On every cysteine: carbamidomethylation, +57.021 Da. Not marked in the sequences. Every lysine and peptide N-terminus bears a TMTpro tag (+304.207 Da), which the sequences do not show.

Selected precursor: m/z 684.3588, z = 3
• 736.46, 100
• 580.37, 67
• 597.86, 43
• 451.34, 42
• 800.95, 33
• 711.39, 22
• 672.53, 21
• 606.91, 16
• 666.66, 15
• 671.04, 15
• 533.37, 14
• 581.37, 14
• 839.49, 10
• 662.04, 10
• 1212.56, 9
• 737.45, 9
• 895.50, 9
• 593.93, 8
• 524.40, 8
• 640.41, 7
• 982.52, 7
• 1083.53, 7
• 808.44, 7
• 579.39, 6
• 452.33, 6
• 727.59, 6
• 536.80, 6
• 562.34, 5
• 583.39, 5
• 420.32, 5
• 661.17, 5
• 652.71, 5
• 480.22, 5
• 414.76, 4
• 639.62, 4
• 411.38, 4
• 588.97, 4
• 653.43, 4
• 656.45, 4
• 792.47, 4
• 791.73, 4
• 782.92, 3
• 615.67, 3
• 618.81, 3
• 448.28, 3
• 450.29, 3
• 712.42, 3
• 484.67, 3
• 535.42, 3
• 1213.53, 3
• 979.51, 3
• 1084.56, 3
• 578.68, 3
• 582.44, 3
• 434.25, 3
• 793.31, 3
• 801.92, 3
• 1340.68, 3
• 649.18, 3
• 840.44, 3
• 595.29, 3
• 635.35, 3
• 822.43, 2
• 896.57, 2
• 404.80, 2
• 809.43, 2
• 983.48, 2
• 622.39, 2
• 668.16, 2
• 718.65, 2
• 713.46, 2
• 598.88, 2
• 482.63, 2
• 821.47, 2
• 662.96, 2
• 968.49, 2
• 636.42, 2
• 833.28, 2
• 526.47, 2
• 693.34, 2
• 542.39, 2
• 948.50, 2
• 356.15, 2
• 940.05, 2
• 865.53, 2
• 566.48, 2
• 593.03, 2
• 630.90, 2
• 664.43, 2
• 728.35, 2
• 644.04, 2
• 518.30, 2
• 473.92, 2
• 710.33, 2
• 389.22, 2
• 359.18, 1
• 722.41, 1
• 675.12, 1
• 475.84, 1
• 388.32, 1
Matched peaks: {"y1 +K": 451.34, "y2 +E": 580.37, "y3 +M": 711.39, "y4 +Q": 839.49, "y5 +E": 968.49, "y6(2+) +T": 535.42, "y8(2+) +SS": 622.39, "b4": 808.44, "b5 +S": 895.50, "b6 +S": 982.52, "b7 +T": 1083.53, "b8 +E": 1212.56, "b8(2+)": 606.91, "b9 +Q": 1340.68, "b9(2+)": 671.04, "b10(2+) +M": 736.46, "b11(2+) +E": 800.95, "y2-H2O": 562.34, "y4-H2O": 821.47, "y4-NH3": 822.43, "b7-H2O(2+)": 533.37, "b8-H2O(2+)": 597.86, "b9-H2O(2+)": 662.04, "y1 iso1": 452.33, "y2 iso1": 581.37, "y3 iso1": 712.42, "y4 iso1": 840.44, "b5 iso1": 896.57, "b6 iso1": 983.48, "b7 iso1": 1084.56, "b8 iso1": 1213.53}
Assignment: ELNFSSTEQMEK
Probability: 99%
Next best: none
Mods: only the fixed ones
Calculated mass: 2050.0538 Da
Bonds covered: 8 of 11
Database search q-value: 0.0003
From protein: Retinal rod rhodopsin-sensitive cGMP 3',5'-cyclic phosphodiesterase subunit delta (PDE6D, O43924)
Species: Homo sapiens
Precursor neutral mass: 2050.055 Da
Order not shown by the fragments: E1-F4

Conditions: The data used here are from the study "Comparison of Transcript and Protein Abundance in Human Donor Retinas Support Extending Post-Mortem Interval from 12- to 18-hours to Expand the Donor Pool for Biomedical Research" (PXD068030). organism=Homo sapiens. Recorded for this sample: material: retina (macular punch inferior to fovea); mixed in multiplex: post-mortem interval 12 h and 18 h, 7 donors; fraction: high pH fraction 23% acetonitrile. Cleavage enzyme: trypsin. Acquisition details: instrument Orbitrap Eclipse, fragmentation CID. Fragment tolerance: 0.5 m/z.